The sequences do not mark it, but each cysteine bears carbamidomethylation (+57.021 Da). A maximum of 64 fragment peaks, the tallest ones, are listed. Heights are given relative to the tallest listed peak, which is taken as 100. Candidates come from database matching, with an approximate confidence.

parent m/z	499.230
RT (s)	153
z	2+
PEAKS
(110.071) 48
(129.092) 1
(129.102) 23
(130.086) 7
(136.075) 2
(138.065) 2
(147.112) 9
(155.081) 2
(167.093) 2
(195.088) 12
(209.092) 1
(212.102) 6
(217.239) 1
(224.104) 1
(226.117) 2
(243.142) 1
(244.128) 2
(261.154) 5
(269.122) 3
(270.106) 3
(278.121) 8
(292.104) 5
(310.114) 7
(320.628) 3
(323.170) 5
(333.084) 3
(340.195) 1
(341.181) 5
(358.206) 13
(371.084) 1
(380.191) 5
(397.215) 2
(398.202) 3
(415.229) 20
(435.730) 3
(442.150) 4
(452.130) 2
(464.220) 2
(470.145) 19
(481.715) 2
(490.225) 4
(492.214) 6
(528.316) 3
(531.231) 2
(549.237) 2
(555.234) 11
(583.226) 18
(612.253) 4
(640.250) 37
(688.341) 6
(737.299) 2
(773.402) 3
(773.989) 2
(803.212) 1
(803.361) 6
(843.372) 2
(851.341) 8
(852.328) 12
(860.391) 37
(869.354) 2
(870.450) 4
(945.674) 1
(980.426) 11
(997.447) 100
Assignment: HGECVGPNK, very high
Formula: C40H64N14O14S
Share of listed intensity explained: 75%
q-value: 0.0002
Measured neutral mass: 996.445 Da
Matched peaks: {"immonium H": 110.071, "y1-H2O": 129.102, "y1-NH3": 130.086, "y1": 147.112, "int. GP": 155.081, "a2": 167.093, "b2": 195.088, "int. PN": 212.102, "y2-H2O": 243.142, "y2-NH3": 244.128, "y2": 261.154, "int. GPN": 269.122, "b6^2": 320.628, "y3-H2O": 340.195, "y3-NH3": 341.181, "y3": 358.206, "y4-H2O": 397.215, "y4-NH3": 398.202, "y4": 415.229, "precursor-H2O^2": 490.225, "a5": 555.234, "b5": 583.226, "a6": 612.253, "b6": 640.250, "b7": 737.299, "y7": 803.361, "y8-NH3": 843.372, "b8": 851.341, "y8": 860.391, "precursor": 997.447}

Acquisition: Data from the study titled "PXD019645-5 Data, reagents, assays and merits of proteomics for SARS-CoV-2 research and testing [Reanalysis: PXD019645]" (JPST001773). Proteolytic enzyme: trypsin. Instrument | Orbitrap Fusion Lumos.